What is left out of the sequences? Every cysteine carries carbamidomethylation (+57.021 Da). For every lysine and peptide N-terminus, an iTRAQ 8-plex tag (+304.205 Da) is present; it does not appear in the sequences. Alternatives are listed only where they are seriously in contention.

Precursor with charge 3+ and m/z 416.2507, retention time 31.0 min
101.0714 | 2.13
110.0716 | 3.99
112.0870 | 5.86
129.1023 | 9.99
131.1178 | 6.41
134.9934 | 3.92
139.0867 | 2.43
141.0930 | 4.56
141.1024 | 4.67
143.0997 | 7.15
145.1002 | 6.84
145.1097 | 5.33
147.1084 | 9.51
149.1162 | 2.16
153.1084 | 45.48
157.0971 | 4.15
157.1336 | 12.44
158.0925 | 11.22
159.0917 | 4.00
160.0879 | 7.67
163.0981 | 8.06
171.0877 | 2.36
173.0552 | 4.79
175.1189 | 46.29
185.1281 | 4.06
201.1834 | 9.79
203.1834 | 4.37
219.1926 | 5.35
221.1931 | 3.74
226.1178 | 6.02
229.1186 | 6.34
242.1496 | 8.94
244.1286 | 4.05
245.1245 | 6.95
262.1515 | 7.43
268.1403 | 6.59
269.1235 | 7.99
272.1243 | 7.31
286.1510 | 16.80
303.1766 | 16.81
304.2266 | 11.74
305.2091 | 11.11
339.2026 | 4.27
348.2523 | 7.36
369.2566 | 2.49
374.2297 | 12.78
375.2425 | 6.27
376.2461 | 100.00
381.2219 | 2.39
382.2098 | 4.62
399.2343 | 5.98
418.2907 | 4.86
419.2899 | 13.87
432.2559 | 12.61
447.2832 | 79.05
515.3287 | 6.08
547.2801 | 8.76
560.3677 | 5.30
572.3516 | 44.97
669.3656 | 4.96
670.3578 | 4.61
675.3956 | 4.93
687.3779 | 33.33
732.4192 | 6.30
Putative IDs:
1) AALDGVLQR: almost certain, 99%
PTMs: only the fixed ones | Molecular formula: C47[13C]7H95N16[15N]O16
Ions assigned: 175.1189 y1+ | 303.1766 y2+ | 515.3287 y4+ | 572.3516 y5+ | 687.3779 y6+ | 376.2461 b1+ | 447.2832 b2+ | 560.3677 b3+ | 675.3956 b4+ | 732.4192 b5+ | 158.0925 y1-NH3+ | 286.1510 y2-NH3+ | 399.2343 y3-NH3+ | 669.3656 y6-H2O+ | 670.3578 y6-NH3+ | 348.2523 a1+ | 419.2899 a2+ | 129.1023 internal-GV-CO | 157.0971 internal-GV | 157.1336 internal-AL-CO | 173.0552 internal-DG | 185.1281 internal-AL | 229.1186 internal-LD | 242.1496 internal-LQ | 272.1243 internal-DGV | 101.0714 imm Q | 112.0870 imm R-NH3 | 305.2091 intact tag

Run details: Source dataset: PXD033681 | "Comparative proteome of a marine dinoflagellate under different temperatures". The sample was taken from Prorocentrum donghaiense. Trizol protein extraction, reduction/alkylation, trypsin digestion, C18 desalting, iTRAQ 8-plex labelling, high-pH reversed-phase fractionation, nano-LC-MS/MS on a Q Exactive. Experimental condition: material: cells; medium: K medium in filtered seawater (30 psu); itraq mix: 19, 22, 25 and 28 °C, two biological replicates each. The proteins had been digested by trypsin. Mass spectrometer Q Exactive, fragmentation HCD.